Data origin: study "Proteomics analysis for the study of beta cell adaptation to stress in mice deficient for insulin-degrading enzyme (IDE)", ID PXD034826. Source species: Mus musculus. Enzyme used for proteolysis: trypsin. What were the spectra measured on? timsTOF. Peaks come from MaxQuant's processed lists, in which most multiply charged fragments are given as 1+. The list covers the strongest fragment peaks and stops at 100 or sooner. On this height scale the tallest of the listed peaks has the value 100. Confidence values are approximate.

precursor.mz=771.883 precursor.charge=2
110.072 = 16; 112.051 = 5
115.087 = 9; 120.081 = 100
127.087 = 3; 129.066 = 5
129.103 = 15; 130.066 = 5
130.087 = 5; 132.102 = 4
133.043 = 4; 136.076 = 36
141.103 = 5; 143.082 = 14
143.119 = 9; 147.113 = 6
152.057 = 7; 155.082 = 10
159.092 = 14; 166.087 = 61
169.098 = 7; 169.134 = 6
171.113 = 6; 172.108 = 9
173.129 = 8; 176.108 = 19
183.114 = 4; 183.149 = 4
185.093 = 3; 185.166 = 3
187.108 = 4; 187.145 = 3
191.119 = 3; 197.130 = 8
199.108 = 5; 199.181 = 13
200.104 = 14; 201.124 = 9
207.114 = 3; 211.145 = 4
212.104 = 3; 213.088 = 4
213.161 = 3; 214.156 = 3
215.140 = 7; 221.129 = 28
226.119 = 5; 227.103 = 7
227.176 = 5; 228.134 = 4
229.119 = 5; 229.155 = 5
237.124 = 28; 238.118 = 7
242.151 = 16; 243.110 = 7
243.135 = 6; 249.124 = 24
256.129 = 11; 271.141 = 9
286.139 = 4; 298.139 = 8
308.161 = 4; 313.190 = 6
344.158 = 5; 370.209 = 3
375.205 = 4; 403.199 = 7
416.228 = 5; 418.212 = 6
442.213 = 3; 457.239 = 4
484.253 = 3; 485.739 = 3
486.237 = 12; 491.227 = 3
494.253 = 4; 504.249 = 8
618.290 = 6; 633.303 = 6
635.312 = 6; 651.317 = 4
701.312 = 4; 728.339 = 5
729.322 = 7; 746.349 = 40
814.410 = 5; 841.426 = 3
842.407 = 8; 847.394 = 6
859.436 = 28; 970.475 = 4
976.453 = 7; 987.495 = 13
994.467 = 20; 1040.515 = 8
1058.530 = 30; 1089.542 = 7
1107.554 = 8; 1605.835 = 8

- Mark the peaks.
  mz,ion
166.087,y1
237.124,y2
308.161,y3
249.124,b2
403.199,b4
504.249,b5
651.317,b6
994.467,b9
1107.554,b10
418.212,y4-18
486.237,b5-18
633.303,b6-18
976.453,b9-18
1089.542,b10-18
221.129,a2
375.205,a4
238.118,int. TPG-18
256.129,int. TPG
271.141,int. QAA
313.190,int. IQA
344.158,int. TNQ
370.209,int. QIQ
457.239,int. TNQI
484.253,int. NQIQ
491.227,int. FTNQ
618.290,int. PGTFTN
120.081,immonium F

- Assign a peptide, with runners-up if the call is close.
  FTPGTFTNQIQAAF
Probability correct: 0.99

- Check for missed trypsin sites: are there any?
  Zero.

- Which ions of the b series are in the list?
  b2, b4, b5, b6, b9 and b10.

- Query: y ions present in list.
  y1, y2 and y3.